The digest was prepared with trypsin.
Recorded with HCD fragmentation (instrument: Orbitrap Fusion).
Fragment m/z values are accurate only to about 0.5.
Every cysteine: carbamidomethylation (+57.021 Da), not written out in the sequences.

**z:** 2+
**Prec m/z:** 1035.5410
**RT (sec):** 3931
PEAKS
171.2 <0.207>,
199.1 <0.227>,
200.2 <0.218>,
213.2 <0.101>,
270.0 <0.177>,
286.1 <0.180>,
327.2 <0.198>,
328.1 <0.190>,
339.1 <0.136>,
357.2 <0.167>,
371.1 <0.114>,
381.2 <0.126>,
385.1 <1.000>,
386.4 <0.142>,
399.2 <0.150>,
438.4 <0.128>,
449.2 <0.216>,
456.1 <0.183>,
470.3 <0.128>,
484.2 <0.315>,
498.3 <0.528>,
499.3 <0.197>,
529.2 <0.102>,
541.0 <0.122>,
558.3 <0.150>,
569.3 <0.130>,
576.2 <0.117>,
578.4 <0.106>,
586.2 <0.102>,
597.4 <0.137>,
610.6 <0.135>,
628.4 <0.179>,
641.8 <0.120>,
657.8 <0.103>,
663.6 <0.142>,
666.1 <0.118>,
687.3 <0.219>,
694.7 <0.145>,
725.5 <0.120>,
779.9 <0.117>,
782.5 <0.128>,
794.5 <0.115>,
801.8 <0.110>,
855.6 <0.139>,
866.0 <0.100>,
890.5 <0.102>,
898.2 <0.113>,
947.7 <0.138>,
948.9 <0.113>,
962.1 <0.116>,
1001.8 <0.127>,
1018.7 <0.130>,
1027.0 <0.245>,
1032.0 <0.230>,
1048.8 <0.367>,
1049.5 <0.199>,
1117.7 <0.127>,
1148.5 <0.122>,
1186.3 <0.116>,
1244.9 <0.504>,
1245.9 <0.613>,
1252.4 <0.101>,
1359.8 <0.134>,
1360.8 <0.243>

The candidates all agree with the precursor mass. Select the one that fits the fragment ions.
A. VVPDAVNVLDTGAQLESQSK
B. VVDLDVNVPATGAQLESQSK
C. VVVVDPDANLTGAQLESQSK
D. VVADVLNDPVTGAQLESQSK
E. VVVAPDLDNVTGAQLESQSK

D: VVADVLNDPVTGAQLESQSK. Counting the matched b and y ions gives 7 for A, 7 for B, 7 for C, 12 for D and 7 for E.

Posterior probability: 0.99
What each peak is: 385.1 (b4) | 1244.9 (y12) | 1048.8 (y10) | 484.2 (b5) | 199.1 (b2) | 449.2 (y4) | 171.2 (a2) | 456.1 (a5) | 270.0 (b3) | 357.2 (a4) | 947.7 (y9) | 597.4 (b6) | 1359.8 (y13) | 569.3 (a6) | 578.4 (y5) | 890.5 (y8)